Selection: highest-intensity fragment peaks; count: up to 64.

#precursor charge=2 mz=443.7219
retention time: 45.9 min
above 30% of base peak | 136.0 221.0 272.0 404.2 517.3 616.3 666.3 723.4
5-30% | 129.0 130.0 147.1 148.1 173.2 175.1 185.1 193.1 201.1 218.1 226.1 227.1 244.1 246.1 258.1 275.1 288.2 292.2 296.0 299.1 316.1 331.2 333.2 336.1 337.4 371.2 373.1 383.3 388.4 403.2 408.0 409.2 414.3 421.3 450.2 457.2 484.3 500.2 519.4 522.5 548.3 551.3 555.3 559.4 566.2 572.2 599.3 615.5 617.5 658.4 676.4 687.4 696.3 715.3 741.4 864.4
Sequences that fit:
1. YGDLYQK (95%)
Modified residues: none | Chemical formula: C41H59N9O13 | Calculated mass: 885.4232 Da | Precursor error: +6.8 ppm | Stretches of unproven order: L4-Y5
Labelled peaks: {"y1-NH3": 130.0, "y1": 147.1, "a2": 193.1, "b2": 221.0, "y2": 275.1, "b3": 336.1, "y4": 551.3, "y5": 666.3, "y6": 723.4}

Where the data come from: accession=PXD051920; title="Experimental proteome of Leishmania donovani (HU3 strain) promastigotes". Biological source: Leishmania donovani. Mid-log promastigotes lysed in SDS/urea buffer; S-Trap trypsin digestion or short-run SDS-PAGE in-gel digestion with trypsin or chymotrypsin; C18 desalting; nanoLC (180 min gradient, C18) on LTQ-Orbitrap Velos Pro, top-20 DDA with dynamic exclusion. The proteins were cleaved with trypsin. MS instrument: LTQ Orbitrap Velos. MS2 resolution: low (0.5 m/z tolerance).